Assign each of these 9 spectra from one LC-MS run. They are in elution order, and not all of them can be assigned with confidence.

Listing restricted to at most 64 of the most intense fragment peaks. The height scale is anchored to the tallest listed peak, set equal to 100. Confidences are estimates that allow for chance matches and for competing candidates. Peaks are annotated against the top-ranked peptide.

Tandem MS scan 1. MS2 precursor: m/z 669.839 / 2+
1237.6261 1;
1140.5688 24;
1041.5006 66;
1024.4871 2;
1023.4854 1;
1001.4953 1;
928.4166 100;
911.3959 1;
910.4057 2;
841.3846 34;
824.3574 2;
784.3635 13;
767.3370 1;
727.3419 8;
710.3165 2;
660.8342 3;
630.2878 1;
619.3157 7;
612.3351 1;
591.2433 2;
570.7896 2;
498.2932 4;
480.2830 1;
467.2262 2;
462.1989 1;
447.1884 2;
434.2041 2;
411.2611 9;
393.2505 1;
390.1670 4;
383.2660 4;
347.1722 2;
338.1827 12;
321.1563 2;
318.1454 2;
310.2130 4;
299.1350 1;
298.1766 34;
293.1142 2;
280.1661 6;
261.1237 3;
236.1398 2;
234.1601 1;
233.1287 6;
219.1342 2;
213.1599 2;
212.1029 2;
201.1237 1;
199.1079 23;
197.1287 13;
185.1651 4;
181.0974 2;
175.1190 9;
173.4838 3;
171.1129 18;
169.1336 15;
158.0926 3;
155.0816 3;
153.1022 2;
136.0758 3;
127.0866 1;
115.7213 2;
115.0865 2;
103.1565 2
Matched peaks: nothing assigned
Interpretation: unidentified

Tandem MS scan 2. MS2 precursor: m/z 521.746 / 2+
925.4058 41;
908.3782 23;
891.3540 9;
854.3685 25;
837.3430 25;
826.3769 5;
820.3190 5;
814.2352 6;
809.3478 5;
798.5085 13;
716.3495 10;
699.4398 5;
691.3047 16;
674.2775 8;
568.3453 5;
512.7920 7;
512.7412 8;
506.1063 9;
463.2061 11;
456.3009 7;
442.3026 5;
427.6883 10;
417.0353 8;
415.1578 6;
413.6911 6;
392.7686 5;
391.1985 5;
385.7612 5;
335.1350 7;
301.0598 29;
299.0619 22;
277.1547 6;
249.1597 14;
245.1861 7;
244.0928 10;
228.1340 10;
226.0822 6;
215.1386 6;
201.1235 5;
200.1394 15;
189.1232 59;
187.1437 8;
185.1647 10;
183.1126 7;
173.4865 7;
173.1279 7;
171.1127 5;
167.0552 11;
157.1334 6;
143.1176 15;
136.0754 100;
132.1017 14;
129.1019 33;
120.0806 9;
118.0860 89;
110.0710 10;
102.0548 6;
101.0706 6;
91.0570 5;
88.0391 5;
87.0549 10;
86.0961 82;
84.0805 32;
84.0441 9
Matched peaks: y1 +V (118.09), y2 +A (189.12), b2 +YL (277.15), b3 +N (391.20), b6 +ENG (691.30), b7 +Y (854.37), b8 +A (925.41), y2-H2O (171.11), b6-NH3 (674.28), b7-NH3 (837.34), b8-NH3 (908.38), a2 (249.16), a7 (826.38), parent-H2O++ (512.74), LN-CO internal (200.14), NE-H2O internal (226.08), LN internal (228.13), NE internal (244.09), NGY internal (335.14), NENG internal (415.16), Imm-E-H2O (84.04), Imm-L/I (86.10), Imm-N (87.05), Imm-E (102.05), Imm-Y (136.08)
Interpretation: YLNENGYAV, probable, 85%
Chemical formula: C47H67N11O16; Residues whose order the peaks leave open: Y1-L2, E4-G6

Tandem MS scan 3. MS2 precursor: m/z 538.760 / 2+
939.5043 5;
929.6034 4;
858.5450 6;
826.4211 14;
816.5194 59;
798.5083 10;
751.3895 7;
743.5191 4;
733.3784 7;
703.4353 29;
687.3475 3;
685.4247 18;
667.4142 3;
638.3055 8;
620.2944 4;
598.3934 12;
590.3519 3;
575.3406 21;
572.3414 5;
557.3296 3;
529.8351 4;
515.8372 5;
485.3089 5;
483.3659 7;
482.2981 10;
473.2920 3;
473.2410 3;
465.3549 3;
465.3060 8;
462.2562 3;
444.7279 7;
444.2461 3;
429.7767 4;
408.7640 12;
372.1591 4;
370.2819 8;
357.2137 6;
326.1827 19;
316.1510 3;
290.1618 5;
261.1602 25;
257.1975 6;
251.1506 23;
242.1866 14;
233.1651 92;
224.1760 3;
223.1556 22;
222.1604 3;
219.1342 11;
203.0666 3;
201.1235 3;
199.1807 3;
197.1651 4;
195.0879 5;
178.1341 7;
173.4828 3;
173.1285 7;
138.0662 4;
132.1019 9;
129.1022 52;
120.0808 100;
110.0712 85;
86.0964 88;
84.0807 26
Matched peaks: nothing assigned
Interpretation: no reliable match
Several fragments fit a peptide of similar m/z: FILKKLDSI/2 at m/z 538.84, with y1 (132.10), y2 (219.13), b2 (261.16), y5 (575.34), y6 (703.44), b6 (743.52), y7 (816.52), b7 (858.55), y8 (929.60)

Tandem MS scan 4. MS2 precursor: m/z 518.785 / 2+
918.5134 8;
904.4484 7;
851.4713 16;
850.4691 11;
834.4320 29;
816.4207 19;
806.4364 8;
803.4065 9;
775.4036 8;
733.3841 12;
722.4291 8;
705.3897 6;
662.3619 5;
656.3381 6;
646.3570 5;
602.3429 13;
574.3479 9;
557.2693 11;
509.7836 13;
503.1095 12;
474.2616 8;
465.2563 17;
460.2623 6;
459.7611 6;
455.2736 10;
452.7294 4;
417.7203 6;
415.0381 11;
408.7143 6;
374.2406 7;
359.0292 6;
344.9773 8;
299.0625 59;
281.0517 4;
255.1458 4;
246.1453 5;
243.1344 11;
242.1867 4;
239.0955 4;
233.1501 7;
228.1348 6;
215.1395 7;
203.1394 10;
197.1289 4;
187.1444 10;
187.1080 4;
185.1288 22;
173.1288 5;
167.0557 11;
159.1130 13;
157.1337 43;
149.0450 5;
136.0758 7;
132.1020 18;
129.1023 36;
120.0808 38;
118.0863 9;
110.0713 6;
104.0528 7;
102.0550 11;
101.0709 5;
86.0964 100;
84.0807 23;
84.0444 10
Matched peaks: nothing assigned
Interpretation: none found

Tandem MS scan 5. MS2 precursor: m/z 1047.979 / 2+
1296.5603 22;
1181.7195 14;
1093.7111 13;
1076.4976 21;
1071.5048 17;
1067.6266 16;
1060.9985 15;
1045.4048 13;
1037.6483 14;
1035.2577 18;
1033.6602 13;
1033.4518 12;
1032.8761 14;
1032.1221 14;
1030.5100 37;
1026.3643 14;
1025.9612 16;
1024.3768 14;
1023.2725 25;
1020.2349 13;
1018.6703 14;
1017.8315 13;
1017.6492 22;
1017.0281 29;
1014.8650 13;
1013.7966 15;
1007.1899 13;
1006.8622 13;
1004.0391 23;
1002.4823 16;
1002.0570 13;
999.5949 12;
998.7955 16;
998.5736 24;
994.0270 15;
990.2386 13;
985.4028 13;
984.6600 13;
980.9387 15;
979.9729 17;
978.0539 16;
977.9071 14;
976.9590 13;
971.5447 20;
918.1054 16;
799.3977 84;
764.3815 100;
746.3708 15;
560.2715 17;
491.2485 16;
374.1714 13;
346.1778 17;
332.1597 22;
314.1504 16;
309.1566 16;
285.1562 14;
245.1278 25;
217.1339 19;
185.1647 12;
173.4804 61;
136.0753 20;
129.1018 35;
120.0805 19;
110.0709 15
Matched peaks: nothing assigned
Interpretation: unidentified

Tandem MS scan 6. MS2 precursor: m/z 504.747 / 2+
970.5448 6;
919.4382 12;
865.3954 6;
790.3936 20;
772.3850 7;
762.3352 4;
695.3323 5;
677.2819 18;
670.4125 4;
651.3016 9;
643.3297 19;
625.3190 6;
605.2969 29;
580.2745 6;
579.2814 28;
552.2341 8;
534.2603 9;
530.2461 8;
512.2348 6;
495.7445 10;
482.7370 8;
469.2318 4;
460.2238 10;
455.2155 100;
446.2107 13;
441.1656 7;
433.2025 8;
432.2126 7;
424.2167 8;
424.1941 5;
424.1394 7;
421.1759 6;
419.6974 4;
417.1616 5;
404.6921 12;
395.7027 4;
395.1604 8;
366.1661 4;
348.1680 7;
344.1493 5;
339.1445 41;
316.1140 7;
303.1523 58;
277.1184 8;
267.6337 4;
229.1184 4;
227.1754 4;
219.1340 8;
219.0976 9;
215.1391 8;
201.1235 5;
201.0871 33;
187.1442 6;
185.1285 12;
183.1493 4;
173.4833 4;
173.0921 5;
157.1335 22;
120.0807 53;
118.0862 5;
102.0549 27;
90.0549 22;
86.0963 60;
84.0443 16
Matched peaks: y1 +A (90.05), y2 +E (219.10), y3 +F (366.17), b2 +LT (215.14), b5 +AED (530.25), b6 +L (643.33), b7 +F (790.39), b8 +E (919.44), y2-H2O (201.09), b5-H2O (512.23), b6-H2O (625.32), b7-H2O (772.39), a2 (187.14), parent-H2O++ (495.74), AED internal (316.11), TAED internal (417.16), Imm-E-H2O (84.04), Imm-L/I (86.10), Imm-E (102.05), Imm-F (120.08)
Interpretation: LTAEDLFEA, probable, 90%
Chemical formula: C45H69N9O17; Residues whose order the peaks leave open: L1-T2, A3-D5

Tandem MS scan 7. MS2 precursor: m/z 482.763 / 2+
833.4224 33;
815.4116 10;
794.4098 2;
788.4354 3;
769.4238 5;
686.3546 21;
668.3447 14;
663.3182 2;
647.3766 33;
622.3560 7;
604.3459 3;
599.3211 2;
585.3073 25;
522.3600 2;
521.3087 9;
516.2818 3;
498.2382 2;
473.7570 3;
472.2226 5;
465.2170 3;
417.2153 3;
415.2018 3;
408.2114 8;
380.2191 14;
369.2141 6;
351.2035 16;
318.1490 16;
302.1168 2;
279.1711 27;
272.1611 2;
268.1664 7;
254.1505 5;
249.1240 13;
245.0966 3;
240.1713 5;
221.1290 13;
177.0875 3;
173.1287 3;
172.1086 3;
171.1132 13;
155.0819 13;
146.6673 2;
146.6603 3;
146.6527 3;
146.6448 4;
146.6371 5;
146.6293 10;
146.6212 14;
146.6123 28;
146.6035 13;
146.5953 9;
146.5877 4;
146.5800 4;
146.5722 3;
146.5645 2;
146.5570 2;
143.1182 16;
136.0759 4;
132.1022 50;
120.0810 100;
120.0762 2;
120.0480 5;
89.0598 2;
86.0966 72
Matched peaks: y1 +I (132.10), y2 +F (279.17), y6 (647.38), y7 +M(ox) (794.41), b2 +GI (171.11), b3 +M(ox) (318.15), b4 +P (415.20), b7 +LTG (686.35), b8 +F (833.42), b3-CH4SO (254.15), b4-CH4SO (351.20), b7-CH4SO (622.36), b7-H2O (668.34), b8-CH4SO (769.42), b8-H2O (815.41), a2 (143.12), parent-H2O++ (473.76), M(ox)P internal (245.10), LTG internal (272.16), PLTG internal (369.21), PLTGF internal (516.28), Imm-L/I (86.10), Imm-F (120.08)
Interpretation: GIM(ox)PLTGFI, likely, 75%

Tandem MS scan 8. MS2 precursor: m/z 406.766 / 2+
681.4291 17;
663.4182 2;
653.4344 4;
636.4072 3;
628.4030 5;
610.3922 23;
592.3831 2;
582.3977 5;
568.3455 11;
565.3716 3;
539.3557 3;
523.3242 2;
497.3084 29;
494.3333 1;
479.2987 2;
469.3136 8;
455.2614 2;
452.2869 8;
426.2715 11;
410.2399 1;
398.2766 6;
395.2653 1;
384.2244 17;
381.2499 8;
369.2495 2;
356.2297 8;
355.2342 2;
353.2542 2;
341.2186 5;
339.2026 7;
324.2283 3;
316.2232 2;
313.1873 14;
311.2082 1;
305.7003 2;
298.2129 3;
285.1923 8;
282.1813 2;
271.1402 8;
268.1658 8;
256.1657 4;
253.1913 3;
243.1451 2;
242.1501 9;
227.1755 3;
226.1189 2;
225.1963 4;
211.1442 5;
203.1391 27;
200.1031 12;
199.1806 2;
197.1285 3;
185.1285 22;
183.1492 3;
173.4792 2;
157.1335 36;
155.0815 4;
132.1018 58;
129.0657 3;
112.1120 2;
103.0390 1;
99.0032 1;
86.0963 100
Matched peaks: y1 +L (132.10), y2 +A (203.14), y3 +L (316.22), y7 (628.40), b2 +AL (185.13), b3 +A (256.17), b4 +G (313.19), b5 +A (384.22), b6 +L (497.31), b7 +L (610.39), b8 +A (681.43), y3-H2O (298.21), b6-H2O (479.30), b7-H2O (592.38), b8-H2O (663.42), a2 (157.13), a4 (285.19), a5 (356.23), a6 (469.31), a7 (582.40), a8 (653.43), AG internal (129.07), LL-CO internal (199.18), AGA internal (200.10), LL internal (227.18), LAG internal (242.15), GALL internal (355.23), ALLA internal (369.25), Imm-L/I (86.10)
Interpretation: ALAGALLAL, probable, 90%
Chemical formula: C38H69N9O10; Residues whose order the peaks leave open: A1-L2

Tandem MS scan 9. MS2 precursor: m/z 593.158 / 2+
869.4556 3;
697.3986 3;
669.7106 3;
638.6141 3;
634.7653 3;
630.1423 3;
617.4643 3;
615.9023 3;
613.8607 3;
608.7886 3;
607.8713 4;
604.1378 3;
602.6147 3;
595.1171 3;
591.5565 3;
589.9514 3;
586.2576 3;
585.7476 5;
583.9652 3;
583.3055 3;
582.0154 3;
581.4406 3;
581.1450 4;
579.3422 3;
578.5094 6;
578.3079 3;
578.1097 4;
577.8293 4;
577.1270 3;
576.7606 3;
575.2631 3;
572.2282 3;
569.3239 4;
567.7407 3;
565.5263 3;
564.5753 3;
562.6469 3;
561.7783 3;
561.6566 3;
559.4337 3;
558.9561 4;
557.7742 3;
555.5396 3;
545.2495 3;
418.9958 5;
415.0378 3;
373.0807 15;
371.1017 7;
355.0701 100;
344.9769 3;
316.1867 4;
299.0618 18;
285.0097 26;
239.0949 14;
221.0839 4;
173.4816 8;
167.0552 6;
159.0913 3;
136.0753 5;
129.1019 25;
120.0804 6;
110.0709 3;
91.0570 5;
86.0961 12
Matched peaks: nothing assigned
Interpretation: not identified

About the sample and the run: Sample organism: Homo sapiens. The analysis was done without digesting the sample with a protease. The fragmentation method was HCD, and the measurements were made on Orbitrap Fusion.